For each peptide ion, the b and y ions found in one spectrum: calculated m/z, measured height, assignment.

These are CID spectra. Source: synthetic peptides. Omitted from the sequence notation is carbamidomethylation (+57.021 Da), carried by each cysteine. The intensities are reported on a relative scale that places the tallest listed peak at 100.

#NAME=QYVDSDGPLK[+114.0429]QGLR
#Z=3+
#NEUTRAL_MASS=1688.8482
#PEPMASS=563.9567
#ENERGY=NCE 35
491.793   100 "y8^2"
650.336   80 "y11^2"
593.257   48 "b5"
473.283   46 "y4"
699.870   30 "y12^2"
345.224   29 "y3"
463.283   28 "y7^2"
358.214   23 "y5^2"
549.307   19 "y9^2"
715.421   13 "y5"
175.119   5 "y1"
708.284   5 "b6"
288.203   4 "y2"
292.129   4 "b2"
414.756   3 "y6^2"
506.225   3 "b4"
673.323   3 "b11^2"
781.402   3 "y13^2"
828.505   3 "y6"
975.442   3 "b9"
391.198   2 "b3"
609.293   2 "b10^2"
758.376   2 "b13^2"
701.833   1 "b12^2"
765.305   1 "b7"
925.558   1 "y7"
//

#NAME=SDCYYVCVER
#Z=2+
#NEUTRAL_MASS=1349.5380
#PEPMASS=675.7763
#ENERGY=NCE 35
825.392   100 "y6"
563.261   99 "y4"
574.747   94 "y8^2"
662.329   87 "y5"
788.292   49 "b6"
988.456   45 "y7"
689.224   28 "b5"
363.097   19 "b3"
526.160   19 "b4"
304.162   16 "y2"
403.230   16 "y3"
1047.391   16 "b8"
1176.434   16 "b9"
632.260   14 "y9^2"
948.323   13 "b7"
1148.486   6 "y8"
494.731   2 "y7^2"
331.668   1 "y5^2"
//

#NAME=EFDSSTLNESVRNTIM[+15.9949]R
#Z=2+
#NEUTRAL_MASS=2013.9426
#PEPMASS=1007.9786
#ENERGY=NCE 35
780.341   100 "b7"
812.410   98 "y14^2"
943.457   17 "y16^2"
869.923   6 "y15^2"
992.531   6 "y8"
1365.628   4 "b12"
650.329   2 "y5"
725.378   2 "y12^2"
1840.838   2 "b16"
//

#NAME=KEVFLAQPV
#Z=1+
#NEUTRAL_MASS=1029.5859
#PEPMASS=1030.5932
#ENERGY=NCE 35
816.461   100 "b7"
688.403   19 "b6"
617.366   10 "b5"
913.514   4 "b8"
504.282   2 "b4"
//

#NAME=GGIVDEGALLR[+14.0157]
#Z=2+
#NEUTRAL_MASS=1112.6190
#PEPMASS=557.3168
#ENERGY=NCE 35
787.431   100 "y7"
543.361   61 "y5"
886.499   40 "y8"
672.404   30 "y6"
302.219   26 "y2"
327.203   24 "b4"
415.303   24 "y3"
228.134   23 "b3"
925.499   20 "b10"
812.415   17 "b9"
443.753   16 "y8^2"
571.272   15 "b6"
486.340   14 "y4"
699.331   14 "b8"
442.230   13 "b5"
189.135   11 "y1"
500.295   11 "y9^2"
528.806   8 "y10^2"
628.294   7 "b7"
//

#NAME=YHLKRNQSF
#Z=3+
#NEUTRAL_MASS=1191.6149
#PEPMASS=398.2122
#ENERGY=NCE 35
515.283   100 "y8^2"
446.754   62 "y7^2"
301.130   38 "b2"
514.275   37 "b8^2"
166.086   21 "y1"
349.708   13 "b5^2"
381.177   6 "y3"
470.759   6 "b7^2"
414.214   5 "b3"
253.118   4 "y2"
326.164   4 "y5^2"
390.212   4 "y6^2"
406.730   2 "b6^2"
207.610   1 "b3^2"
//

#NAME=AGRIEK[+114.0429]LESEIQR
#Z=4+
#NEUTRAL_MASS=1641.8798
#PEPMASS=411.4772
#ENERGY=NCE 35
614.320   100 "b10^2"
303.178   66 "y2"
416.262   29 "y3"
398.251   25 "b4"
506.283   21 "b8^2"
524.622   21 "y12^3"
441.761   18 "b7^2"
208.634   14 "y3^2"
447.577   11 "b11^3"
549.799   11 "b9^2"
337.858   10 "b8^3"
366.868   10 "b9^3"
527.294   10 "b5"
316.672   9 "y5^2"
385.219   9 "b6^2"
175.119   8 "y1"
558.804   7 "y8^2"
545.304   6 "y4"
632.336   6 "y5"
199.629   4 "b4^2"
264.150   4 "b5^2"
285.167   4 "b3"
372.872   3 "y8^3"
381.193   3 "y6^2"
294.843   2 "b7^3"
437.735   2 "y7^2"
490.263   2 "b12^3"
670.862   2 "b11^2"
129.066   1 "b2"
623.325   1 "y9^2"
//

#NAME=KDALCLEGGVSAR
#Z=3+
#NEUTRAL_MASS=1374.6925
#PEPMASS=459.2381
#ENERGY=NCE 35
546.299   100 "y6"
415.707   97 "b7^2"
333.188   84 "y3"
444.218   36 "b8^2"
489.278   30 "y5"
522.263   29 "b10^2"
588.281   29 "b5"
273.653   27 "y6^2"
830.408   23 "b7"
432.257   20 "y4"
675.342   20 "y7"
428.250   19 "b4"
701.365   17 "b6"
351.186   16 "b6^2"
246.156   15 "y2"
565.779   15 "b11^2"
394.717   14 "y8^2"
338.175   11 "y7^2"
472.729   11 "b9^2"
474.732   11 "y9^2"
216.632   8 "y4^2"
294.644   8 "b5^2"
245.143   7 "y5^2"
214.629   4 "b4^2"
315.166   4 "b3"
887.429   4 "b8"
944.451   4 "b9"
175.119   3 "y1"
531.274   3 "y10^2"
566.793   3 "y11^2"
788.426   3 "y8"
244.129   2 "b2"
601.298   2 "b12^2"
624.306   2 "y12^2"
//

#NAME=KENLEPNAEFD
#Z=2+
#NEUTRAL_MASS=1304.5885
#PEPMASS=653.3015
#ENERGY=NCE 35
614.314   100 "b5"
692.289   98 "y6"
1025.490   60 "b9"
586.783   51 "b10^2"
281.113   24 "y2"
485.272   20 "b4"
821.331   18 "y7"
896.447   17 "b8"
513.249   8 "b9^2"
825.410   5 "b7"
410.156   3 "y3"
481.193   2 "y4"
595.236   2 "y5"
711.367   2 "b6"
258.145   1 "b2"
448.727   1 "b8^2"
934.415   1 "y8"
1048.458   1 "y9"
1172.558   1 "b10"
//

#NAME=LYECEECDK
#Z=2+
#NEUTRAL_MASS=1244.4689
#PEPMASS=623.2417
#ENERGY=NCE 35
969.329   100 "y7"
840.286   46 "y6"
277.155   26 "b2"
566.228   15 "b4"
680.256   13 "y5"
551.213   12 "y4"
422.170   11 "y3"
485.168   9 "y7^2"
406.197   8 "b3"
1132.392   7 "y8"
824.313   6 "b6"
1099.371   5 "b8"
695.271   4 "b5"
262.140   3 "y2"
984.344   2 "b7"
//

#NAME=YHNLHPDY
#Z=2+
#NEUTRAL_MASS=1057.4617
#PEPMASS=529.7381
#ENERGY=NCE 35
665.315   100 "b5"
394.161   98 "y3"
758.347   67 "y6"
448.206   61 "y7^2"
301.130   59 "b2"
439.201   57 "b7^2"
415.172   11 "b3"
644.304   9 "y5"
381.688   8 "b6^2"
297.108   7 "y2"
322.656   3 "y5^2"
895.406   3 "y7"
182.081   2 "y1"
877.395   2 "b7"
333.161   1 "b5^2"
379.677   1 "y6^2"
762.368   1 "b6"
//